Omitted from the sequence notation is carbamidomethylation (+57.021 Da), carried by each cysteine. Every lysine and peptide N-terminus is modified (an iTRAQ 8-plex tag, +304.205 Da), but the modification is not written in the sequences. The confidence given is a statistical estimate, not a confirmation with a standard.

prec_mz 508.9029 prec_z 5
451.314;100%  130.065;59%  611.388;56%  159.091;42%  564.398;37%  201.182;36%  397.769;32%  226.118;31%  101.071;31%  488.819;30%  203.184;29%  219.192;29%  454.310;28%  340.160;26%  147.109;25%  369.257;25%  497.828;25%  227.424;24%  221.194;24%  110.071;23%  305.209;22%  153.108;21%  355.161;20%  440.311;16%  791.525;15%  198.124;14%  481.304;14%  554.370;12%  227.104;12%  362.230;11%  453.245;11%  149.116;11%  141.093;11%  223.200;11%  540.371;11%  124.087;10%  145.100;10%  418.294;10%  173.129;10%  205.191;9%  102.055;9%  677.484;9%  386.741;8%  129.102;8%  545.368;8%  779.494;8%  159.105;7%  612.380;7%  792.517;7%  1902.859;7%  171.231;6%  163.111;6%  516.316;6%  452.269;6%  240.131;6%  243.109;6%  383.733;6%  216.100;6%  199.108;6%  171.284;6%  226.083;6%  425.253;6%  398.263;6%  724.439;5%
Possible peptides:
* KGISLNPEQWSQLK (99%)
PTMs: only the fixed ones; Monoisotopic mass: 2539.4890 Da; Explained intensity: 43%; Observed mass: 2539.478 Da
Ion assignments:
101.071	imm Q
102.055	imm E
159.091	imm W
305.209	cleaved tag
355.161	int(PEQ)
369.257	b_1^2
397.769	b_2^2
451.314	y_1
454.310	b_3^2
488.819	b_4-H2O^2
497.828	b_4^2
545.368	b_5-H2O^2
554.370	b_5^2
564.398	y_2
611.388	b_6^2
724.439	b_8^2
779.494	y_4

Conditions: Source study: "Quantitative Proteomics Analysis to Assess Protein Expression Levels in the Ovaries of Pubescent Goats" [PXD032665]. The sample originates from Capra hircus. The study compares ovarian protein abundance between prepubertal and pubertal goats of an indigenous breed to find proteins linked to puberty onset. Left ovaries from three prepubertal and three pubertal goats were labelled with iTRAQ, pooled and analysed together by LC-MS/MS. Conditions of this sample: strain: Anhui white goat; material: ovary; itraq mix: prepubertal and pubertal ovaries. Proteolytic enzyme: trypsin. These spectra were measured on Q Exactive HF.